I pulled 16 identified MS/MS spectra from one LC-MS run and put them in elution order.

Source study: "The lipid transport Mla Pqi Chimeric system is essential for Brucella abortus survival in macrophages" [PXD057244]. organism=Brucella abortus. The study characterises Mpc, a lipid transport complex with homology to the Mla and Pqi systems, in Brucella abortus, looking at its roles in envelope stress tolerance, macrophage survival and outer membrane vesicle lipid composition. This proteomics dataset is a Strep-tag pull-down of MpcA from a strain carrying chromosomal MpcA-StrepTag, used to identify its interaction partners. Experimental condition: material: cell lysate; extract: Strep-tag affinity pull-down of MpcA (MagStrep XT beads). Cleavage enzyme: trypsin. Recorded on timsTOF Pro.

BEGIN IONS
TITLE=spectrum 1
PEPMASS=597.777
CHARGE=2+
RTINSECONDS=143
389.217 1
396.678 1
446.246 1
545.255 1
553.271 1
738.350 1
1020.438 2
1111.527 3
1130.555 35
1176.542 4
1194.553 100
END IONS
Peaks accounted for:
m/z 389.22: y3
m/z 738.35: y6
m/z 1020.44: b9
m/z 1194.55: parent
Sequence: GRNETTM[+15.9949]VDR [0.90]
Theoretical neutral mass: 1193.5459 Da; Explained intensity: 69%; Bonds covered: 3 of 9; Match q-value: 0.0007; Protein match: Small ribosomal subunit protein uS7 (rpsG, Q57CQ4); Protein positions: 110-119; Taxon: Brucella abortus

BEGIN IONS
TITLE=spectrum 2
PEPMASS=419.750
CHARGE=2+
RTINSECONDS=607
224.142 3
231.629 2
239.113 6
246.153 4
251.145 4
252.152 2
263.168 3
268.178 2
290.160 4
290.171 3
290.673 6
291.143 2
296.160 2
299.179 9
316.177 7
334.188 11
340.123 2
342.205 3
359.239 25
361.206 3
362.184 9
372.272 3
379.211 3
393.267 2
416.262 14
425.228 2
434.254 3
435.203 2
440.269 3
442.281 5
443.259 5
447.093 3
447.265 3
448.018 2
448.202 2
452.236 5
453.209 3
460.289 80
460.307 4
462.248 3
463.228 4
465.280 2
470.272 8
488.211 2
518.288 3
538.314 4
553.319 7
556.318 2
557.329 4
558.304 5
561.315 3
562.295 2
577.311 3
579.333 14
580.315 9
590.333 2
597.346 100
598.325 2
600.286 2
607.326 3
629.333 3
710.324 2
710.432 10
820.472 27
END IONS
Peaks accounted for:
m/z 224.14: b2-H2O
m/z 231.63: b4-H2O++
m/z 239.11: int(HT)
m/z 246.15: y2
m/z 290.17: y5-H2O++
m/z 299.18: y5++
m/z 359.24: y3
m/z 362.18: b3-NH3
m/z 379.21: b3
m/z 442.28: y4-H2O
m/z 443.26: y4-NH3
m/z 460.29: y4
m/z 462.25: b4-H2O
m/z 463.23: b4-NH3
m/z 465.28: int(LHTL)
m/z 579.33: y5-H2O
m/z 580.32: y5-NH3
m/z 597.35: y5
m/z 710.43: y6
Sequence: QLHTLAR [0.99]
Theoretical neutral mass: 837.4821 Da; Explained intensity: 61%; Bonds covered: 5 of 6; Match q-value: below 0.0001; Protein match: Histidinol dehydrogenase (hisD, Q57F99); Protein positions: 288-294; Taxon: Brucella abortus

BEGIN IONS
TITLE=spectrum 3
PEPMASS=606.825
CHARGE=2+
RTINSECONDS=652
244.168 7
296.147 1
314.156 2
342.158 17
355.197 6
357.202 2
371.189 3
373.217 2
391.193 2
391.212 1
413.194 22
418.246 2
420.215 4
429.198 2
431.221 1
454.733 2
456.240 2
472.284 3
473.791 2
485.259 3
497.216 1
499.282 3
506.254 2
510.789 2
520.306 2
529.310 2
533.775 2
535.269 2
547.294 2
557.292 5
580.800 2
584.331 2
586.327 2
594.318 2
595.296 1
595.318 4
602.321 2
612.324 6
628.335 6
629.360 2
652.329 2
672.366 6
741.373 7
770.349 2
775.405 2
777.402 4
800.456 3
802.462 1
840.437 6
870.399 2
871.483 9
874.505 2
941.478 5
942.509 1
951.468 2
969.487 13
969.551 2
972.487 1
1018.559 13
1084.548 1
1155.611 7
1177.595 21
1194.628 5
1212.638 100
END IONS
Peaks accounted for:
m/z 244.17: y2
m/z 314.16: a3
m/z 342.16: b3
m/z 355.20: y3-H2O
m/z 371.19: b7++
m/z 413.19: b4
m/z 418.25: int(FAKA)
m/z 429.20: int(AEVE)
m/z 472.28: y4
m/z 533.78: b10++
m/z 584.33: a6
m/z 594.32: b6-H2O
m/z 595.30: b6-NH3
m/z 612.32: b6
m/z 672.37: y6
m/z 741.37: b7
m/z 800.46: y7
m/z 840.44: b8
m/z 871.48: y8
m/z 951.47: b9-H2O
m/z 969.49: b9
m/z 1018.56: y9
m/z 1155.61: y10
m/z 1212.64: parent
Sequence: GHFAKAEVEPK [0.99]
Theoretical neutral mass: 1211.6299 Da; Explained intensity: 68%; Bonds covered: 10 of 10; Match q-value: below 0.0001; Protein match: Large ribosomal subunit protein uL3 (rplC, Q57CQ8); Protein positions: 67-77; Taxon: Brucella abortus

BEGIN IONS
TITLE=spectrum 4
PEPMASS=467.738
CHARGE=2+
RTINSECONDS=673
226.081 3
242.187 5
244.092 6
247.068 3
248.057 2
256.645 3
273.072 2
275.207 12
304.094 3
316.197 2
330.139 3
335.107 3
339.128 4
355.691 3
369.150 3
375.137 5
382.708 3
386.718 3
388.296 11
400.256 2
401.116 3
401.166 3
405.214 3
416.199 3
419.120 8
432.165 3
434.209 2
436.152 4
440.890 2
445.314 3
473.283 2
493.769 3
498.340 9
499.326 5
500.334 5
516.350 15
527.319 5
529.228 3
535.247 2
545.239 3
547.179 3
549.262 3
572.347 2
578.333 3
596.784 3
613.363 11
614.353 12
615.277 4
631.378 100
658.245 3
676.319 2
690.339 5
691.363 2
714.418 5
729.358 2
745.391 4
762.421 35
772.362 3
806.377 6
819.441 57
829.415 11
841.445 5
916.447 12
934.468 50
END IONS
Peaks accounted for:
m/z 242.19: int(LK)
m/z 244.09: int(DQ)
m/z 275.21: y2
m/z 304.09: b3
m/z 316.20: y5++
m/z 388.30: y3
m/z 401.12: b4-H2O
m/z 419.12: b4
m/z 498.34: y4-H2O
m/z 499.33: y4-NH3
m/z 516.35: y4
m/z 547.18: b5
m/z 613.36: y5-H2O
m/z 614.35: y5-NH3
m/z 631.38: y5
m/z 745.39: y6-NH3
m/z 762.42: y6
m/z 819.44: y7
m/z 934.47: parent
Sequence: DGMDQLKK [0.99]
Theoretical neutral mass: 933.4590 Da; Explained intensity: 68%; Bonds covered: 6 of 7; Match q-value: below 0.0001; Protein match: Ribosome-recycling factor (frr, Q57CY0); Protein positions: 135-142; Taxon: Brucella abortus

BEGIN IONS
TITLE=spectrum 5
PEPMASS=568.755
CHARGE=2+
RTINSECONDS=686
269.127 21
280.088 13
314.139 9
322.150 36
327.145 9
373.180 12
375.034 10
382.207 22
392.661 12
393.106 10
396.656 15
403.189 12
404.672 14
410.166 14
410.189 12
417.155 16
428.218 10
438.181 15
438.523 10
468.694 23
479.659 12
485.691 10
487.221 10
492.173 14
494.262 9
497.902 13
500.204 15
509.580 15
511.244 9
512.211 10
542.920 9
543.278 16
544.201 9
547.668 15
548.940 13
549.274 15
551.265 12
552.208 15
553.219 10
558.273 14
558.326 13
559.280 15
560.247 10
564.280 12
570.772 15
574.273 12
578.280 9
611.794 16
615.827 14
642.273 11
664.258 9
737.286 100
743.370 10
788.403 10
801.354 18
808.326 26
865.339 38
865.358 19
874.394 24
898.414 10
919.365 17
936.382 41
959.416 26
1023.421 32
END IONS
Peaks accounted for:
m/z 322.15: y2
m/z 373.18: y3-CH4SO
m/z 382.21: b5-H2O
m/z 404.67: y7++
m/z 468.69: y9++
m/z 512.21: y10++
m/z 552.21: y4
m/z 560.25: parent-NH3++
m/z 737.29: y6
m/z 808.33: y7
m/z 865.34: y8
m/z 919.37: y9-NH3
m/z 936.38: y9
m/z 959.42: y10-CH4SO
m/z 1023.42: y10
Sequence: ISAGAGQDDM[+15.9949]R [0.99]
Theoretical neutral mass: 1135.4928 Da; Explained intensity: 40%; Bonds covered: 7 of 10; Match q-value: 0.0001; Protein match: Outer membrane protein assembly factor BamA (bamA, Q57CY5); Protein positions: 473-483; Taxon: Brucella abortus

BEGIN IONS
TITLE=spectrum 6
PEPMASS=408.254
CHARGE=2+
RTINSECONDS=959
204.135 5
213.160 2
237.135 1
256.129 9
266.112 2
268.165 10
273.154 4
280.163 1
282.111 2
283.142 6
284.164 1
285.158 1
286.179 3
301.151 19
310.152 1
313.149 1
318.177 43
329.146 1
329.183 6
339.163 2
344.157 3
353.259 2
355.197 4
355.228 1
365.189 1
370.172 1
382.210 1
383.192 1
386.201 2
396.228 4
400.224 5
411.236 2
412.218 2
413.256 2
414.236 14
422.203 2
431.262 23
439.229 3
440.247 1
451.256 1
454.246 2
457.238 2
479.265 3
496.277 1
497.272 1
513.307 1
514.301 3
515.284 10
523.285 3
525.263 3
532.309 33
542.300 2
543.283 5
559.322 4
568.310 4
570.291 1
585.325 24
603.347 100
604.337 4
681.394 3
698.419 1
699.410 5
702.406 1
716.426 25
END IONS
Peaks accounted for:
m/z 204.14: y2
m/z 213.16: b2
m/z 268.17: int(LAT-H2O)
m/z 285.16: int(ING)
m/z 286.18: int(LAT)
m/z 301.15: y3-NH3
m/z 318.18: y3
m/z 329.18: int(TIN)
m/z 386.20: int(TING)
m/z 414.24: y4-NH3
m/z 431.26: y4
m/z 514.30: y5-H2O
m/z 515.28: y5-NH3
m/z 532.31: y5
m/z 603.35: y6
m/z 698.42: y7-H2O
m/z 699.41: y7-NH3
m/z 716.43: y7
Sequence: VLATINGK [0.99]
Theoretical neutral mass: 814.4913 Da; Explained intensity: 70%; Bonds covered: 6 of 7; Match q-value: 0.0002; Protein match: Parvulin-like PPIase (BruAb1_1919, Q57AV6); Protein positions: 63-70; Taxon: Brucella abortus

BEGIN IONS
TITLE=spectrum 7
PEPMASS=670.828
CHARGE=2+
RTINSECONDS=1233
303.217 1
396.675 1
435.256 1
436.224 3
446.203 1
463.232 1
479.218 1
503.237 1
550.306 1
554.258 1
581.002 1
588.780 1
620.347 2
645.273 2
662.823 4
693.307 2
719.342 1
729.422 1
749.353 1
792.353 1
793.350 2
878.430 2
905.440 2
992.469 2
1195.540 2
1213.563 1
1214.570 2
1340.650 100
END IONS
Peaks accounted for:
m/z 396.68: b7++
m/z 436.22: y4
m/z 446.20: b4-NH3
m/z 463.23: b4
m/z 588.78: b11-H2O++
m/z 620.35: y6
m/z 792.35: b7
m/z 878.43: y8
m/z 905.44: b8
m/z 992.47: b9
m/z 1195.54: y11-NH3
m/z 1340.65: parent
Sequence: KGNYEEAISMAK [0.90]
Theoretical neutral mass: 1339.6442 Da; Explained intensity: 84%; Bonds covered: 5 of 11; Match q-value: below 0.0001; Protein match: Outer membrane protein assembly factor BamD (comL, Q57C87); Protein positions: 97-108; Taxon: Brucella abortus

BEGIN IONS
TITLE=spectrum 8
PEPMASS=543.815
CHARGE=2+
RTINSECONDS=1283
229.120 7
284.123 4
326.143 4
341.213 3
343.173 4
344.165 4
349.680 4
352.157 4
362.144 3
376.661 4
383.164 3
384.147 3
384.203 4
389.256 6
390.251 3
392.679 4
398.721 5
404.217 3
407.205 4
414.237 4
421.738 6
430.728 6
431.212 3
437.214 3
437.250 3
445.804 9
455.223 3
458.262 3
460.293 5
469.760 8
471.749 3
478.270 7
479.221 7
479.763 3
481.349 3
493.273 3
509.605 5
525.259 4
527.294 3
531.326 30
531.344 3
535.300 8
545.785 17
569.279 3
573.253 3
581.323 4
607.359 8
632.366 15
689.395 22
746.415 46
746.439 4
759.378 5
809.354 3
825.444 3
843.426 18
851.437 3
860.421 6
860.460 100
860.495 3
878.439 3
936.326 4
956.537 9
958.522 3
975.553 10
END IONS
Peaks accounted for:
m/z 341.21: b3
m/z 389.26: y3
m/z 430.73: y9++
m/z 437.25: b5-H2O
m/z 460.29: y4
m/z 478.27: y10-H2O++
m/z 531.33: y5
m/z 535.30: parent-NH3++
m/z 632.37: y6
m/z 689.40: y7
m/z 746.42: y8
m/z 843.43: y9-NH3
m/z 860.46: y9
Sequence: ILNGGTAAITR [0.99]
Theoretical neutral mass: 1085.6193 Da; Explained intensity: 54%; Bonds covered: 7 of 10; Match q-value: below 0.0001; Protein match: Citramalate synthase (BruAb1_0698, Q57E61); Protein positions: 476-486; Taxon: Brucella abortus

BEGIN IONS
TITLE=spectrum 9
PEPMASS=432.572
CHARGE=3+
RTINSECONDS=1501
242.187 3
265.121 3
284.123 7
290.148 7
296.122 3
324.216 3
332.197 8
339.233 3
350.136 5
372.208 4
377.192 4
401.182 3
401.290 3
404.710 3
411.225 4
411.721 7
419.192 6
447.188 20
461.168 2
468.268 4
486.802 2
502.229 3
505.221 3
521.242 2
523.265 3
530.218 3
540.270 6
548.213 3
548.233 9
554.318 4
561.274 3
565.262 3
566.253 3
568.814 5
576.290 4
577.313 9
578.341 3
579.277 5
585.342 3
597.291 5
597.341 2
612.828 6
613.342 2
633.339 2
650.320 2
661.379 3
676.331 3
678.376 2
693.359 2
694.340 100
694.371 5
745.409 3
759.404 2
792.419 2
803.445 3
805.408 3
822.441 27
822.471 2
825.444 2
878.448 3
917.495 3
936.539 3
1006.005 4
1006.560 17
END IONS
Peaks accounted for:
m/z 242.19: int(LK)
m/z 265.12: int(YT)
m/z 284.12: int(PGE)
m/z 290.15: b3
m/z 332.20: int(FAL)
m/z 350.14: int(GEY)
m/z 411.23: y3
m/z 411.72: y7++
m/z 447.19: int(PGEY)
m/z 468.27: y8++
m/z 540.27: y4
m/z 548.23: int(PGEYT)
m/z 568.81: y10-NH3++
m/z 577.31: y10++
m/z 579.28: y5-H2O
m/z 585.34: b6-NH3
m/z 597.29: y5
m/z 612.83: y11++
m/z 676.33: y6-H2O
m/z 694.34: y6
m/z 805.41: y7-NH3
m/z 822.44: y7
m/z 917.50: y8-H2O
m/z 1006.56: y9
Sequence: AAFALKPGEYTK [0.99]
Theoretical neutral mass: 1294.6921 Da; Explained intensity: 69%; Bonds covered: 9 of 11; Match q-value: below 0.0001; Protein match: Parvulin-like PPIase (BruAb1_1919, Q57AV6); Protein positions: 232-243; Taxon: Brucella abortus

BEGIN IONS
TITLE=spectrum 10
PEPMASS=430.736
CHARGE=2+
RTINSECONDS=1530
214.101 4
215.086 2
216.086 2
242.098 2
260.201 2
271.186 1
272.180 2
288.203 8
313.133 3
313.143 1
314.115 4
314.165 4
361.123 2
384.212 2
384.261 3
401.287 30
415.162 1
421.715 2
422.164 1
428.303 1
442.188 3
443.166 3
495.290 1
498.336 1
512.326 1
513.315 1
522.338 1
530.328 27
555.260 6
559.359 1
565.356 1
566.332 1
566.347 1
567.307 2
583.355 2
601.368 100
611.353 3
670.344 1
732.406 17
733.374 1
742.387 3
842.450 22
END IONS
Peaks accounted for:
m/z 242.10: b2-H2O
m/z 288.20: y2
m/z 313.13: b3-H2O
m/z 314.12: b3-NH3
m/z 384.26: y3-NH3
m/z 401.29: y3
m/z 530.33: y4
m/z 555.26: b5-H2O
m/z 583.36: y5-H2O
m/z 601.37: y5
m/z 732.41: y6
Sequence: QMAELLR [0.99]
Theoretical neutral mass: 859.4586 Da; Explained intensity: 72%; Bonds covered: 5 of 6; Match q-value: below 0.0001; Protein match: Phosphate acyltransferase (plsX, Q57DX5); Protein positions: 247-253; Taxon: Brucella abortus

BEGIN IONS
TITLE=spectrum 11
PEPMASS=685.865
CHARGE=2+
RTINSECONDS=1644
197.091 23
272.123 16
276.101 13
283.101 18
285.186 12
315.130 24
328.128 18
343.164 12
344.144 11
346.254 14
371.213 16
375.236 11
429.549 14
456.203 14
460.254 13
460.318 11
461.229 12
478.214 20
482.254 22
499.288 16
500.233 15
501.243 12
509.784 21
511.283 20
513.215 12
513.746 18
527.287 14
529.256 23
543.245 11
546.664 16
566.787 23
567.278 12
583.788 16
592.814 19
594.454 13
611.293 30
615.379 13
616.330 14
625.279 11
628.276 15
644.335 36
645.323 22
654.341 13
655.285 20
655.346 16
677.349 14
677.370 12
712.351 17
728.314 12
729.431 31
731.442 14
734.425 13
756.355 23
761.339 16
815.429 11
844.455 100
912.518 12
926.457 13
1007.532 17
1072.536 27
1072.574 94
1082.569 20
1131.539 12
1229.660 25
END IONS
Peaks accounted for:
m/z 272.12: int(GVD)
m/z 343.16: int(IDN)
m/z 344.14: int(DID)
m/z 499.29: a6
m/z 527.29: b6
m/z 615.38: y6
m/z 677.35: parent-NH3++
m/z 729.43: y7
m/z 756.36: b8
m/z 844.46: y8
m/z 1072.57: y10
Sequence: AAGVDIDNAQAVVK [0.90]
Theoretical neutral mass: 1369.7201 Da; Explained intensity: 28%; Bonds covered: 4 of 13; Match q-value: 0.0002; Protein match: Uncharacterized protein (BruAb2_0236, Q579L0); Protein positions: 211-224; Taxon: Brucella abortus

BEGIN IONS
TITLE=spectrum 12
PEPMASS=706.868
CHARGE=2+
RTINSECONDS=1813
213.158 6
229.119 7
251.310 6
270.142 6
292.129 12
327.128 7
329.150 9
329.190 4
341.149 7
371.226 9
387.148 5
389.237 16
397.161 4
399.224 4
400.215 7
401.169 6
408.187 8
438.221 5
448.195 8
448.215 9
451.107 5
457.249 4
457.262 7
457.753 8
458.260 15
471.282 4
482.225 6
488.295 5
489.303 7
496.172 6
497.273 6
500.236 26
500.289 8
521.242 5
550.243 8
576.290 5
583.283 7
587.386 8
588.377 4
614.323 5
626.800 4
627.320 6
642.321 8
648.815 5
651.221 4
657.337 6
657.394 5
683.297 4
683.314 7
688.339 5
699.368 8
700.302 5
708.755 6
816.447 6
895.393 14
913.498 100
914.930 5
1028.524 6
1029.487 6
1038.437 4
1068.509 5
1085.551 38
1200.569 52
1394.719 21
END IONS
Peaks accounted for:
m/z 213.16: b2
m/z 229.12: int(ID)
m/z 327.13: int(PDN)
m/z 371.23: y3-H2O
m/z 389.24: y3
m/z 400.22: y7-NH3++
m/z 401.17: int(IDGD)
m/z 457.25: y8++
m/z 471.28: y4-NH3
m/z 482.23: b5-H2O
m/z 500.24: b5
m/z 587.39: y5
m/z 648.82: y12-NH3++
m/z 657.34: y12++
m/z 816.45: y7
m/z 913.50: y8
m/z 1028.52: y9
m/z 1068.51: y10-NH3
m/z 1085.55: y10
m/z 1200.57: y11
Sequence: VIDGDPDNVVEIK [0.99]
Theoretical neutral mass: 1411.7195 Da; Explained intensity: 52%; Bonds covered: 8 of 12; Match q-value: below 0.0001; Protein match: Calcium-binding EF-hand (BAB1_2075, Q2YQZ9); Protein positions: 198-210; Taxon: Brucella abortus

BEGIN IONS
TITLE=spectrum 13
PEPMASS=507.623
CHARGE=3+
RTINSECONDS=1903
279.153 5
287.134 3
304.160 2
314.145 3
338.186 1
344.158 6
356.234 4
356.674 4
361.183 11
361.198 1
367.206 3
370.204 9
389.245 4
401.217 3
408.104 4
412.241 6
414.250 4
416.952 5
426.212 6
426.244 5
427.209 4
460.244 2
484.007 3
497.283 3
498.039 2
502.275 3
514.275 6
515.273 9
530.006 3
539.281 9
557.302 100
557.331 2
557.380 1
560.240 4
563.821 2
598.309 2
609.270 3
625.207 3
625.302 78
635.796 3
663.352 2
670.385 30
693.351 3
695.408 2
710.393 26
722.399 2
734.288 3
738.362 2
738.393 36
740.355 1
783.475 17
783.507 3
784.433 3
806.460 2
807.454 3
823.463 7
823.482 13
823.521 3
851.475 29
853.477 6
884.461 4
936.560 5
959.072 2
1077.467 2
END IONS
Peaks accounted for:
m/z 279.15: y5++
m/z 287.13: y2-NH3
m/z 304.16: y2
m/z 344.16: y3-NH3
m/z 361.18: y3
m/z 426.21: b4
m/z 426.24: b8++
m/z 460.24: y4
m/z 557.30: y5
m/z 625.30: b6
m/z 670.39: y6
m/z 710.39: a7
m/z 738.39: b7
m/z 783.48: y7
m/z 823.48: a8
m/z 851.48: b8
Sequence: RPGDAQIIIPVGER [0.99]
Theoretical neutral mass: 1519.8471 Da; Explained intensity: 69%; Bonds covered: 8 of 13; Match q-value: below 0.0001; Protein match: Energy-dependent translational throttle protein EttA (ettA, Q57C54); Protein positions: 299-312; Taxon: Brucella abortus

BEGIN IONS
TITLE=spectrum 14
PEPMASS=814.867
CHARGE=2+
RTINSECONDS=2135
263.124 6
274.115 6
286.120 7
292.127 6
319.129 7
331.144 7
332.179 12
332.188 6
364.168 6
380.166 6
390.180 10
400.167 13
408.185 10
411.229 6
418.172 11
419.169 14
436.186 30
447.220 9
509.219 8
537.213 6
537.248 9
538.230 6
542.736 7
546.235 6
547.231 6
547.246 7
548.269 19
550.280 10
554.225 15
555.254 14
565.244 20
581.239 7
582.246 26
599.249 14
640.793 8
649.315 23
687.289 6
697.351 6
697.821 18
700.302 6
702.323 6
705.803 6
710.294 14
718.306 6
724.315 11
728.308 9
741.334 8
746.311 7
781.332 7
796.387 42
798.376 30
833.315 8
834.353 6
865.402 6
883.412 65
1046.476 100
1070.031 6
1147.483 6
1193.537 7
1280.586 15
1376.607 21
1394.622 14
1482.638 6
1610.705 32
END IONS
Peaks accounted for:
m/z 274.12: b3-H2O
m/z 292.13: b3
m/z 331.14: b4-H2O
m/z 332.19: y3
m/z 390.18: y7-NH3++
m/z 408.19: a5
m/z 418.17: b5-H2O
m/z 436.19: b5
m/z 447.22: y4
m/z 548.27: y5
m/z 565.24: b6-H2O
m/z 640.79: y11++
m/z 649.32: y6
m/z 697.82: y13++
m/z 728.31: b7-H2O
m/z 741.33: y14++
m/z 746.31: b7
m/z 796.39: y7
m/z 865.40: y8-H2O
m/z 883.41: y8
m/z 1046.48: y9
m/z 1193.54: y10
m/z 1280.59: y11
m/z 1376.61: y13-H2O
m/z 1394.62: y13
m/z 1482.64: b14
Sequence: FSGGSFYSFTTDGQK [0.99]
Theoretical neutral mass: 1627.7155 Da; Explained intensity: 56%; Bonds covered: 13 of 14; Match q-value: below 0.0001; Protein match: Pyridoxamine 5'-phosphate oxidase family protein (BruAb1_1369, Q57CD4); Protein positions: 40-54; Taxon: Brucella abortus

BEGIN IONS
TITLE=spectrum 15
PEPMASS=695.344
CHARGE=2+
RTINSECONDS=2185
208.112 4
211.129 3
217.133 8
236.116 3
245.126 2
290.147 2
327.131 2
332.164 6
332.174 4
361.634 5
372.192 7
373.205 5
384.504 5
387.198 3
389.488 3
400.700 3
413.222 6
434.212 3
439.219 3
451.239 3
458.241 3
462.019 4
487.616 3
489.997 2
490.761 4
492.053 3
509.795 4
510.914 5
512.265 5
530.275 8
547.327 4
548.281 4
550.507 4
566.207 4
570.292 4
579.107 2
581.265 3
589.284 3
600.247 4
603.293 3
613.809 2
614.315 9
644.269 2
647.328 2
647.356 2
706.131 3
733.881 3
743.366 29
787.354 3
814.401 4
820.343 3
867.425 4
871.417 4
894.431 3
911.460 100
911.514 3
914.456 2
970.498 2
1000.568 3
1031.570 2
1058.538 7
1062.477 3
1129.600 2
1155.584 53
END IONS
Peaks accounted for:
m/z 290.15: y2
m/z 332.16: b3
m/z 372.19: y6++
m/z 413.22: int(APFP)
m/z 613.81: y11++
m/z 647.33: b6
m/z 743.37: y6
m/z 814.40: y7
m/z 894.43: y8-NH3
m/z 911.46: y8
m/z 1058.54: y9
m/z 1155.58: y10
Sequence: YAPFPAPQLDDR [0.99]
Theoretical neutral mass: 1388.6725 Da; Explained intensity: 54%; Bonds covered: 7 of 11; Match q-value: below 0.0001; Protein match: 2-isopropylmalate synthase (leuA, Q57BV2); Protein positions: 28-39; Taxon: Brucella abortus

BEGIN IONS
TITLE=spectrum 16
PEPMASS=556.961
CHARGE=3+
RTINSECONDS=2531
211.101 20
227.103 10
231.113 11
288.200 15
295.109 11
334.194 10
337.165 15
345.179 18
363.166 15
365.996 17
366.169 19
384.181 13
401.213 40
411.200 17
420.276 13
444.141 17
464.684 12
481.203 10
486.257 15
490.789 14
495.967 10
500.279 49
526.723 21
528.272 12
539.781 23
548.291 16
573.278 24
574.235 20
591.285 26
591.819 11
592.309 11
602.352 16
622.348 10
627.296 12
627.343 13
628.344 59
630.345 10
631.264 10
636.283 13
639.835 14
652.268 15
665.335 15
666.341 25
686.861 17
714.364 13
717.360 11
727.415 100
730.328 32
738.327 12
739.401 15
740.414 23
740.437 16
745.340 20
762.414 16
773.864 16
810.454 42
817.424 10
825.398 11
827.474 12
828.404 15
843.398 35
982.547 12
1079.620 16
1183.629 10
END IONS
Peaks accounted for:
m/z 384.18: y3-NH3
m/z 401.21: y3
m/z 500.28: y4
m/z 628.34: y5
m/z 727.42: y6
m/z 730.33: b7
m/z 825.40: b8-H2O
m/z 843.40: b8
Sequence: VTDDLEGLVVQVPER [0.90]
Theoretical neutral mass: 1667.8730 Da; Explained intensity: 28%; Bonds covered: 6 of 14; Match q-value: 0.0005; Protein match: Ferredoxin, 2Fe-2S (BruAb1_1031, Q57DA3); Protein positions: 91-105; Taxon: Brucella abortus